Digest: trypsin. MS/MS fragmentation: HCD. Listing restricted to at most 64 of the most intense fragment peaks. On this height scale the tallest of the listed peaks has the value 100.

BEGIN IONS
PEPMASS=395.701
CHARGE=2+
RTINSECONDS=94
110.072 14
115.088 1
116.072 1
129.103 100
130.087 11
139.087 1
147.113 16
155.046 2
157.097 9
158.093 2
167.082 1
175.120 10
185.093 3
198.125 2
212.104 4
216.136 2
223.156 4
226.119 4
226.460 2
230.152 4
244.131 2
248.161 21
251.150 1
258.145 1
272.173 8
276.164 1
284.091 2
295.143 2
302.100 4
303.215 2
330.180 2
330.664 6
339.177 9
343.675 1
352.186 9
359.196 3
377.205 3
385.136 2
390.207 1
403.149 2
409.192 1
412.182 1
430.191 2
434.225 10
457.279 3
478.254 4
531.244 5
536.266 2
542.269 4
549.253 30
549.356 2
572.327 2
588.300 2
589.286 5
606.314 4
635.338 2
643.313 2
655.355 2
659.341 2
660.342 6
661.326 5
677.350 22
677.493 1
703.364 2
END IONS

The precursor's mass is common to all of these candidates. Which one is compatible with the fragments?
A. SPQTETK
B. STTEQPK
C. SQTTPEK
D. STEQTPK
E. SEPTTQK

Answer: A

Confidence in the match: 99%
Peak assignments:
mz,ion
129.10,y1-H2O
130.09,y1-NH3
147.11,y1
157.10,a2
167.08,b2-H2O
185.09,b2
230.15,y2-H2O
248.16,y2
295.14,b3-H2O
343.68,y6-NH3++
352.19,y6++
359.20,y3-H2O
377.21,y3
478.25,y4
588.30,y5-H2O
589.29,y5-NH3
606.31,y5
703.36,y6